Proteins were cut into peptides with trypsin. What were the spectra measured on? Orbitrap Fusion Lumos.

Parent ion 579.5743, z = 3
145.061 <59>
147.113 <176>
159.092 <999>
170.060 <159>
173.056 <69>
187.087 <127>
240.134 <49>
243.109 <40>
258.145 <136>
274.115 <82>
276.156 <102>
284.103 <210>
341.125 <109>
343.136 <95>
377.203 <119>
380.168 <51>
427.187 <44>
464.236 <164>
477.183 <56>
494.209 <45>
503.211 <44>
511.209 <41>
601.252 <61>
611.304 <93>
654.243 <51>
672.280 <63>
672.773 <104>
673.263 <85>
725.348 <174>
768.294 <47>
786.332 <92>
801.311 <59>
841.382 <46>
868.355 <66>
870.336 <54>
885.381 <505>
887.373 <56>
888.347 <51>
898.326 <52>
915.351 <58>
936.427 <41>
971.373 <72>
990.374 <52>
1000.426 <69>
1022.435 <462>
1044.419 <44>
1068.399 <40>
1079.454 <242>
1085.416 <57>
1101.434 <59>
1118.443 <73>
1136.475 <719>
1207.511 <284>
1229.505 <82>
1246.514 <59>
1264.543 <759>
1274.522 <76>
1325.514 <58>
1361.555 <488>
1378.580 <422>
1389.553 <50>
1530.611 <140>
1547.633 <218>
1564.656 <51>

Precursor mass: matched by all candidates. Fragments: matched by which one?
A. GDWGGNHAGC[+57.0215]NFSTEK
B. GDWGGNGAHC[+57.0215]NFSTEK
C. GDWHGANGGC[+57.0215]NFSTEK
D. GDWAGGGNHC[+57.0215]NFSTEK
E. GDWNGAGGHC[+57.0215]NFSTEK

GDWNGAGGHC[+57.0215]NFSTEK, candidate E.

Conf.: 99%
Assigned peaks:
147.113 → y(1)
276.156 → y(2)
377.203 → y(3)
464.236 → y(4)
611.304 → y(5)
725.348 → y(6)
885.381 → y(7)
1022.435 → y(8)
1079.454 → y(9)
1136.475 → y(10)
1207.511 → y(11)
1264.543 → y(12)
1378.580 → y(13)
1564.656 → y(14)
173.056 → b(2)
258.145 → y(2)-H2O
868.355 → y(7)-NH3
503.211 → y(8)-NH3++
1246.514 → y(12)-H2O
1361.555 → y(13)-NH3
1547.633 → y(14)-NH3
341.125 → b(3)-H2O
145.061 → a(2)
243.109 → NGA internal
159.092 → immonium W